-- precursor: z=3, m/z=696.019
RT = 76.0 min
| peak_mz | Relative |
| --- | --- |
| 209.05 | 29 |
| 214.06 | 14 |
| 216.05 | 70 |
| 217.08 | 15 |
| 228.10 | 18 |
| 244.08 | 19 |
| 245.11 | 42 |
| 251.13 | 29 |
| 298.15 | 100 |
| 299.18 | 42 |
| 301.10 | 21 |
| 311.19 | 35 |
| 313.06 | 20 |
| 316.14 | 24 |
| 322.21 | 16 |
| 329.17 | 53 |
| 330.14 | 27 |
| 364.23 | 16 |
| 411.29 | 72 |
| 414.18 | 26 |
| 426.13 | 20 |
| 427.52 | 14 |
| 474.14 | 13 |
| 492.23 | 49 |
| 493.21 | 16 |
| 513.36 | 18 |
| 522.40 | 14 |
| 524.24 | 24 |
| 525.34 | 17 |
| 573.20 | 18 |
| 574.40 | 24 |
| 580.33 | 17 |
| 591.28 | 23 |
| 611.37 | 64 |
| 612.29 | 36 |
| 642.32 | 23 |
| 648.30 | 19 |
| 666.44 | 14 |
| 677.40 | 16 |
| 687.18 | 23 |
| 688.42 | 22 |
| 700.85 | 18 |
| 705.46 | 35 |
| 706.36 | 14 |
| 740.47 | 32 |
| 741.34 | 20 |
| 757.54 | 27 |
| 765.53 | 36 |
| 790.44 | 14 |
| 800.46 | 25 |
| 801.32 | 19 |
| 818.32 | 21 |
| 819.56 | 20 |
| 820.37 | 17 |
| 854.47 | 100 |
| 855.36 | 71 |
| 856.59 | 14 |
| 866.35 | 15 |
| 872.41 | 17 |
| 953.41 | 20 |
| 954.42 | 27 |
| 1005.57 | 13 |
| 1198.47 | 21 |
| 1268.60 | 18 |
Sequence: NTLYVGGLADEVNESILHAA
Est. probability: 99%
Also possible: none in contention
Mods: none
Formula: C91H144N24O32
Monoisotopic mass: 2085.0378 Da
Backbone bonds with an ion: 14 of 19
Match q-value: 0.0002
Observed mass: 2085.035 Da
Order taken from the database: N1-T2, A9-E11, H18-A20
Fragment ions: 216.05 is b2; 298.15 is y3; 301.10 is a3; 311.19 is b3-18; 329.17 is b3; 411.29 is y4; 492.23 is b4; 493.21 is b4 isotope; 524.24 is y5; 591.28 is b5; 611.37 is y6; 648.30 is b6; 677.40 is a7; 705.46 is b7; 706.36 is b7 isotope; 740.47 is y7; 790.44 is a8; 800.46 is b8-18; 818.32 is b8; 854.47 is y8; 953.41 is y9; 1268.60 is y12

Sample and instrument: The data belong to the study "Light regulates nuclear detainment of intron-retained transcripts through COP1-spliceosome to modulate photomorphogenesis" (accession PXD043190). The sample was obtained from Arabidopsis thaliana. Recorded for this sample: genotype: DCS6 overexpression (YFP tag); treatment: immunoprecipitation bait DCS6 (YFP tag). Enzyme: trypsin. Which instrument and fragmentation? Orbitrap Fusion and HCD. Fragment m/z values are accurate only to about 0.5.